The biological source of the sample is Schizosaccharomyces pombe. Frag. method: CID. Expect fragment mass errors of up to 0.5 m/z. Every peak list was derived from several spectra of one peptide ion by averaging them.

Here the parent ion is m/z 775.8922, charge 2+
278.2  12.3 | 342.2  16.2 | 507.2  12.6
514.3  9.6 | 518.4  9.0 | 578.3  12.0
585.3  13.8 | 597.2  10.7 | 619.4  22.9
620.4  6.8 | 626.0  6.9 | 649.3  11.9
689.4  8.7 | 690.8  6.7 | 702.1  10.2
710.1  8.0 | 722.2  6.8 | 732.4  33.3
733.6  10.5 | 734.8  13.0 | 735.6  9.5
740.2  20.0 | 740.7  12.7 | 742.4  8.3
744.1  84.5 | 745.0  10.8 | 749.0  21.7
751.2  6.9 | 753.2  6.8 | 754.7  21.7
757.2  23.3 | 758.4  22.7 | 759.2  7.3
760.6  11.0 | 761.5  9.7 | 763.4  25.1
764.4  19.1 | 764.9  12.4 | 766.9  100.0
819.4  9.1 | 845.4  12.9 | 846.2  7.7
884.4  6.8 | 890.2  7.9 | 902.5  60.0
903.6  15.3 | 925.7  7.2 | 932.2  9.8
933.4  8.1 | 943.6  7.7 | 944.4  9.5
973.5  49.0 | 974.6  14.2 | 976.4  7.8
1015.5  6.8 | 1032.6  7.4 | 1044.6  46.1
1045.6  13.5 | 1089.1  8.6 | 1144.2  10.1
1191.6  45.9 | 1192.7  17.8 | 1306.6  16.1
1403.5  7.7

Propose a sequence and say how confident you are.
M[+15.9949]PDFAAGLLTELEK (99%)

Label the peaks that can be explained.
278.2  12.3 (unassigned) | 342.2  16.2 (b3-H2O) | 507.2  12.6 (b4)
514.3  9.6 (unassigned) | 518.4  9.0 (unassigned) | 578.3  12.0 (b5)
585.3  13.8 (unassigned) | 597.2  10.7 (unassigned) | 619.4  22.9 (y5)
620.4  6.8 (y5 isotope) | 626.0  6.9 (unassigned) | 649.3  11.9 (b6)
689.4  8.7 (unassigned) | 690.8  6.7 (unassigned) | 702.1  10.2 (unassigned)
710.1  8.0 (unassigned) | 722.2  6.8 (unassigned) | 732.4  33.3 (y6)
733.6  10.5 (y6 isotope) | 734.8  13.0 (unassigned) | 735.6  9.5 (unassigned)
740.2  20.0 (unassigned) | 740.7  12.7 (unassigned) | 742.4  8.3 (unassigned)
744.1  84.5 (unassigned) | 745.0  10.8 (unassigned) | 749.0  21.7 (unassigned)
751.2  6.9 (unassigned) | 753.2  6.8 (unassigned) | 754.7  21.7 (unassigned)
757.2  23.3 (unassigned) | 758.4  22.7 (unassigned) | 759.2  7.3 (unassigned)
760.6  11.0 (unassigned) | 761.5  9.7 (unassigned) | 763.4  25.1 (unassigned)
764.4  19.1 (unassigned) | 764.9  12.4 (unassigned) | 766.9  100.0 (p-H2O 2+)
819.4  9.1 (b8) | 845.4  12.9 (y7) | 846.2  7.7 (unassigned)
884.4  6.8 (y8-H2O) | 890.2  7.9 (unassigned) | 902.5  60.0 (y8)
903.6  15.3 (y8 isotope) | 925.7  7.2 (unassigned) | 932.2  9.8 (unassigned)
933.4  8.1 (unassigned) | 943.6  7.7 (unassigned) | 944.4  9.5 (unassigned)
973.5  49.0 (y9) | 974.6  14.2 (y9 isotope) | 976.4  7.8 (unassigned)
1015.5  6.8 (b10-H2O) | 1032.6  7.4 (unassigned) | 1044.6  46.1 (y10)
1045.6  13.5 (y10 isotope) | 1089.1  8.6 (unassigned) | 1144.2  10.1 (unassigned)
1191.6  45.9 (y11) | 1192.7  17.8 (y11 isotope) | 1306.6  16.1 (y12)
1403.5  7.7 (unassigned)

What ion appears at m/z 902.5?
The annotation at m/z 902.5 is y8, which stands for the last 8 residues (GLLTELEK), charge 1+.

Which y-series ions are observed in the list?
y5, y6, y7, y8, y9, y10, y11 and y12.

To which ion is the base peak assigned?
Peak m/z 766.9 -> p-H2O 2+: the whole peptide after loss of water.

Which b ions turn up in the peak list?
b4, b5, b6 and b8.